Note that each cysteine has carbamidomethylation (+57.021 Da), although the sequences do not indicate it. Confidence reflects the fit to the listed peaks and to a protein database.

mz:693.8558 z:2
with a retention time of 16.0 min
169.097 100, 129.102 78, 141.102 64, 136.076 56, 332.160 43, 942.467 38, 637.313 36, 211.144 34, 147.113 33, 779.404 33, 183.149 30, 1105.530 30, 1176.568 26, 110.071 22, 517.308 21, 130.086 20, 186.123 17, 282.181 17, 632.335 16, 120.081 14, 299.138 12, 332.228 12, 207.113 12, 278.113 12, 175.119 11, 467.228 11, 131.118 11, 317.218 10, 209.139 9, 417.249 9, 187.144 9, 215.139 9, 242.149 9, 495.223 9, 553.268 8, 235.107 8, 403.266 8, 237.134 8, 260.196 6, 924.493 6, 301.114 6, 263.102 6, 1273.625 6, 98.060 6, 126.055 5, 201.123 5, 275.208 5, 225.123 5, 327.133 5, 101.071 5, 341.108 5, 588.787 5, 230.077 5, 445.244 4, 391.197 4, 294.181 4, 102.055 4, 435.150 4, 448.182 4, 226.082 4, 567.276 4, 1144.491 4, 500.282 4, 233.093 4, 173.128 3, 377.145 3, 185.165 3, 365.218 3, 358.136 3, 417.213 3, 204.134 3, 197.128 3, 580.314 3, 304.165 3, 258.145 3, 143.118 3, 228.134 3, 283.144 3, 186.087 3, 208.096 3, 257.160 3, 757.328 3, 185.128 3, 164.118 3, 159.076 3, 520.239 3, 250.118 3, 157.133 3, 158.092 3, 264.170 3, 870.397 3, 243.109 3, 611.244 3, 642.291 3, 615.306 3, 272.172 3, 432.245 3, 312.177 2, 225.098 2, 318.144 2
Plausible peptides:
- IPAYYFDNAGKK	0.99
Share of listed intensity explained: 76% | Bond coverage: 11 of 11
Peak identities: {"Imm-F": 120.081, "y1-H2O": 129.102, "y1-NH3": 130.086, "Imm-Y": 136.076, "internal PA-CO": 141.102, "y1": 147.113, "internal NA-CO": 158.092, "internal PA": 169.097, "a2": 183.149, "internal NA": 186.087, "internal GK": 186.123, "internal AY-CO": 207.113, "b2": 211.144, "internal DN": 230.077, "internal AY": 235.107, "internal NAG": 243.109, "internal AGK": 257.160, "internal FD": 263.102, "b3-H2O": 264.170, "y2": 275.208, "b3": 282.181, "internal YY-CO": 299.138, "internal DNA": 301.114, "internal YY": 327.133, "internal PAY": 332.160, "y3": 332.228, "internal DNAG": 358.136, "internal FDN": 377.145, "y4": 403.266, "a4": 417.249, "b4": 445.244, "internal FDNA": 448.182, "internal PAYY": 495.223, "y5-NH3": 500.282, "y5": 517.308, "y9^2": 553.268, "y10^2": 588.787, "y6-NH3": 615.306, "y6": 632.335, "y11^2": 637.313, "internal PAYYF": 642.291, "y7": 779.404, "b7": 870.397, "y8": 942.467, "y9": 1105.530, "y10": 1176.568, "y11": 1273.625}

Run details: Proteolytic enzyme: trypsin. Fragmentation by HCD; spectra measured on Q Exactive.